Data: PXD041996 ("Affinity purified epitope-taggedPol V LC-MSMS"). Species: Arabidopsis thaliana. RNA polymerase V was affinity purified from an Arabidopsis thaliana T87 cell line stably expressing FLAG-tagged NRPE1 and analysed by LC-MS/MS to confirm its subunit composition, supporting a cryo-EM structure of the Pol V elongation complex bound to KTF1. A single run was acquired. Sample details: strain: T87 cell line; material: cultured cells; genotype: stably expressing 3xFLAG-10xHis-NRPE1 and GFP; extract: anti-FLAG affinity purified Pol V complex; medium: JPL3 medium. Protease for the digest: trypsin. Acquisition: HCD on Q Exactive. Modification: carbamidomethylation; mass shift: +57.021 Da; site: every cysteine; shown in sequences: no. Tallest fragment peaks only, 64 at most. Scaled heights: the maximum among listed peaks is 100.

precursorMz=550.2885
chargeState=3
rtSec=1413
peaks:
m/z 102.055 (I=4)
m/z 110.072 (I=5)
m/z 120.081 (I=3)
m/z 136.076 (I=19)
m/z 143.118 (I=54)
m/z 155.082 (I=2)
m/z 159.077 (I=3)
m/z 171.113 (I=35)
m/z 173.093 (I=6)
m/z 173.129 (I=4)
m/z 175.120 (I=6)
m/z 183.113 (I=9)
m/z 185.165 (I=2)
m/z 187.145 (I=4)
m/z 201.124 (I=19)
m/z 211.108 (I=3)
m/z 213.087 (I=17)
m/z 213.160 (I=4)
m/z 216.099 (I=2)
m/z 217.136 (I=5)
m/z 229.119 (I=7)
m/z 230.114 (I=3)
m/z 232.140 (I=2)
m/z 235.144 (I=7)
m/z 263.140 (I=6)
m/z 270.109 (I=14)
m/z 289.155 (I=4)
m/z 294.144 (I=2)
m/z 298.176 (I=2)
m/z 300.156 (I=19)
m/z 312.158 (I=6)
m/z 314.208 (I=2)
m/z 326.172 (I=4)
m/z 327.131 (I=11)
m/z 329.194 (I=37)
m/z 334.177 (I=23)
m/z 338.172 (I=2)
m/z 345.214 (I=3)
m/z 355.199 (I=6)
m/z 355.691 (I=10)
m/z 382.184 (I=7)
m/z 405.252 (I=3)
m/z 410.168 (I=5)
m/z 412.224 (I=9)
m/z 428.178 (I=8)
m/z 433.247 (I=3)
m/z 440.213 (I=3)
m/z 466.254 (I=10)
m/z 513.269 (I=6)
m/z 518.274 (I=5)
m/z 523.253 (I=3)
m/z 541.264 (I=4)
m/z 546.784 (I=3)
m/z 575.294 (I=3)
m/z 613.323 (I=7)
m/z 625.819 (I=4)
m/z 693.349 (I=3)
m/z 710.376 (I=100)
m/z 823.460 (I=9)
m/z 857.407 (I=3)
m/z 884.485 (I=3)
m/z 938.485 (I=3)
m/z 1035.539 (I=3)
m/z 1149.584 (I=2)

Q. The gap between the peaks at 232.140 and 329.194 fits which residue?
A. The difference is 97.054, which corresponds to proline (P), residue mass 97.053.

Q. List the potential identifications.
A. AVEVTGGPDIPFHPGR (0.99)

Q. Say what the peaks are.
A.
710.38: y6
143.12: a2
329.19: y3
171.11: b2
201.12: VT internal
300.16: b3
213.09: PD internal
270.11: GPD internal
327.13: GGPD internal
355.69: y6^2
466.25: y4
823.46: y7
183.11: VT-18 internal
229.12: VE internal
613.32: y5
175.12: y1
110.07: H immonium
518.27: y9^2
625.82: y12^2
326.17: PDI internal
173.13: VT-28 internal
102.06: E immonium
546.78: y10^2
1035.54: y9
120.08: F immonium
575.29: y11^2
938.49: y8
211.11: VE-18 internal
159.08: TG internal
1149.58: y11
216.10: TGG internal
232.14: y2
155.08: GP internal

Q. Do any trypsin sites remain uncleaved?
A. No missed cleavages.

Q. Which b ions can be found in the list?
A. b2 and b3.

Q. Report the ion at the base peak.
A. The signal at m/z 710.376 is annotated y6: the last 6 residues (PFHPGR), charge 1+.

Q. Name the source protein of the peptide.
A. L-ascorbate peroxidase 1, cytosolic (APX1, Q05431), residues 104 to 119; number of other genes with the same peptide: 1.